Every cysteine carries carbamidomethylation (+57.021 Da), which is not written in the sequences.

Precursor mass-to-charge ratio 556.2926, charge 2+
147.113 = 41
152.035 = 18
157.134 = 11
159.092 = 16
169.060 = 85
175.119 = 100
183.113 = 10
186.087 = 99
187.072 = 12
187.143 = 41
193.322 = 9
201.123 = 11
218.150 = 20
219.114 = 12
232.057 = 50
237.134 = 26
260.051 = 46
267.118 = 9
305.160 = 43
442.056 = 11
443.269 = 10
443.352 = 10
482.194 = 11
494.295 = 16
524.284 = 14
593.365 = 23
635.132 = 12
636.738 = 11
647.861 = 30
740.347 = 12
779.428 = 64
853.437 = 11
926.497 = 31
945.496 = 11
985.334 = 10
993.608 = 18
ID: GQFGEVYLAK (confident, 99%)
Chemical formula: C52H78N12O15 | Matched intensity: 46% | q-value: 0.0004 | Protein: Tyrosine-protein kinase (CELE_Y47G6A.5, Q9N3S5) | Residues: 337-346 | Taxon: Caenorhabditis elegans | Residues whose order the peaks leave open: G1-Q2, G4-E5, Y7-L8
Peak annotations: y1 = 147.11 | b2-17 = 169.06 | b2 = 186.09 | internal GE = 187.07 | y2-17 = 201.12 | y2 = 218.15 | a3 = 305.16 | y4 = 494.30 | y5 = 593.37 | y7 = 779.43 | y8 = 926.50

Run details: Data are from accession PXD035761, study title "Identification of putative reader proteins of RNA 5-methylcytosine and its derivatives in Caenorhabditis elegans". Species: Caenorhabditis elegans. RNA pulldown study to find proteins that read 5-methylcytosine (m5C) and its oxidised derivatives (hm5C, hm5Cm, f5C) in C. elegans. Biotinylated RNA baits carrying modified cytosines in single-strand, double-strand and loop contexts were incubated with whole-worm lysates from gravid adults, with beads-only and unmodified-C baits as controls, in biological triplicate. Sample conditions: material: whole worm lysate, RNA bait pulldown; time: gravid adult; medium: NGM plates with E. coli HB101. The proteins were cleaved with trypsin. Acquisition instrument: Q Exactive. These are deconvoluted peaks, so an ion of higher charge, the precursor included, can appear at its 1+ m/z.